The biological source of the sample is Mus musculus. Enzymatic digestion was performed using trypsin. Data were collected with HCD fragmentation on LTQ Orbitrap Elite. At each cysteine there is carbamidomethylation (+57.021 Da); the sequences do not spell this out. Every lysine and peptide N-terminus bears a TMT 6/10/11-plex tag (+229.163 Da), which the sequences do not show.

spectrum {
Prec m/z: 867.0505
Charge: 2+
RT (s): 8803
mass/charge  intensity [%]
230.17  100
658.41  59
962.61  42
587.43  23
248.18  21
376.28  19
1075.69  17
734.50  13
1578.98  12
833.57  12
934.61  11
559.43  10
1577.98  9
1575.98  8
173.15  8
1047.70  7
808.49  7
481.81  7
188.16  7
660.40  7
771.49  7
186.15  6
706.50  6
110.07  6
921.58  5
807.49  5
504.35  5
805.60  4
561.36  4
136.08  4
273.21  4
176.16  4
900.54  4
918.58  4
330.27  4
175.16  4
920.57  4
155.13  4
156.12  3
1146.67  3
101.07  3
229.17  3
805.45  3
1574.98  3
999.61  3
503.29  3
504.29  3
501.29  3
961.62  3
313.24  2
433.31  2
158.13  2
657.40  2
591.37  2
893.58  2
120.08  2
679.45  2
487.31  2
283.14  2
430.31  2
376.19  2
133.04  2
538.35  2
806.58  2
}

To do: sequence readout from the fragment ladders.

A precursor at m/z 867.0505 with charge 2+ means a neutral mass of 1732.086 Da.

y ions, from the C-terminus, starting at water plus a proton (19.018):
y1 376.28: +357.26 = K(+229.16)
y3 561.36: +185.08 = a gap that could be A + N, or G + Q
y4 658.41: +97.05 = P
y5 771.49: +113.08 = L/I
y6 900.54: +129.05 = E
y7 999.61: +99.07 = V
y8 1146.67: +147.06 = F
From the last y ion up to MH+: 586.42 = K(+229.16) with the terminal +229.16

In the b series, reading runs from the N-terminus and begins at a proton (1.007):
b1 587.43: +586.42 = K(+229.16) with the terminal +229.16
b2 734.50: +147.07 = F
b3 833.57: +99.07 = V
b4 962.61: +129.04 = E
b5 1075.69: +113.08 = L/I

These singly charged ions give only part of the sequence: KFVELP(185.08 Da)K. Any L could be I.

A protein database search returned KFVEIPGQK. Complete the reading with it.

Gap 185.08 -> GQ (185.080)
Its calculated mass is 1732.086 Da, and the precursor gives 1732.086.

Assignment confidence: very strong, 99%
Peak labels: immonium Q at 101.07, immonium F at 120.08, tag ion at 230.17, int(PGQ) at 283.14, int(FVE) at 376.19, y(1) at 376.28, b(4)^2 at 481.81, y(2)-NH3 at 487.31, b(5)^2 at 538.35, a(1) at 559.43, y(3) at 561.36, b(1) at 587.43, y(4) at 658.41, a(2) at 706.50, b(2) at 734.50, y(5) at 771.49, b(3) at 833.57, y(6) at 900.54, a(4) at 934.61, b(4) at 962.61, y(7) at 999.61, a(5) at 1047.70, b(5) at 1075.69, y(8) at 1146.67